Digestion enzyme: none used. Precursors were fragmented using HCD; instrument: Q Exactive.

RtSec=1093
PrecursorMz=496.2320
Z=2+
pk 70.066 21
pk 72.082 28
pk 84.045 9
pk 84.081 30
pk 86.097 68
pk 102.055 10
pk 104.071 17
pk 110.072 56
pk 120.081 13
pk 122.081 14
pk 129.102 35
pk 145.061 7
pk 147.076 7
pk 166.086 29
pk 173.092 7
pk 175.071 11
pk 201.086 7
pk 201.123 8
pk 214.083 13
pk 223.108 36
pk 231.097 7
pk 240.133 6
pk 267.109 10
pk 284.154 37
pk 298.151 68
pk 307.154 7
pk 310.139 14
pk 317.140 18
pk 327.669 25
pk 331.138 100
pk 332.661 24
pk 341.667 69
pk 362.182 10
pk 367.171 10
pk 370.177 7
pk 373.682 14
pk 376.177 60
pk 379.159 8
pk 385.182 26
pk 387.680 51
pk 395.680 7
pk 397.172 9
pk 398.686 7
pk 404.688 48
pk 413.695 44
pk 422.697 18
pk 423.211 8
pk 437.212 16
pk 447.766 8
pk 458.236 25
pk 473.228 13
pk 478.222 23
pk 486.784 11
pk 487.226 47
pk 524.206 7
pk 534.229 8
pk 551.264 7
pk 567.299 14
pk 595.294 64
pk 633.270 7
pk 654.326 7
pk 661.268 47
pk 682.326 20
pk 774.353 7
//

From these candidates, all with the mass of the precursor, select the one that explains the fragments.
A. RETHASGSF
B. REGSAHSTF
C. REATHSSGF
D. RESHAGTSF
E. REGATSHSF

Candidate C.

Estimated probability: 99%
Fragment matches:
  84.045 imm. E-H2O
  102.055 imm. E
  110.072 imm. H
  120.081 imm. F
  145.061 SG internal
  147.076 SS-CO internal
  166.086 y1
  173.092 AT internal
  175.071 SS internal
  201.086 EA internal
  223.108 y2
  298.151 b5++
  310.139 y3
  332.661 b6-H2O++
  341.667 b6++
  376.177 b7-H2O++
  379.159 y4-H2O
  385.182 b7++
  397.172 y4
  404.688 b8-H2O++
  413.695 b8++
  458.236 b4
  487.226 p-H2O++
  534.229 y5
  567.299 a5
  595.294 b5
  682.326 b6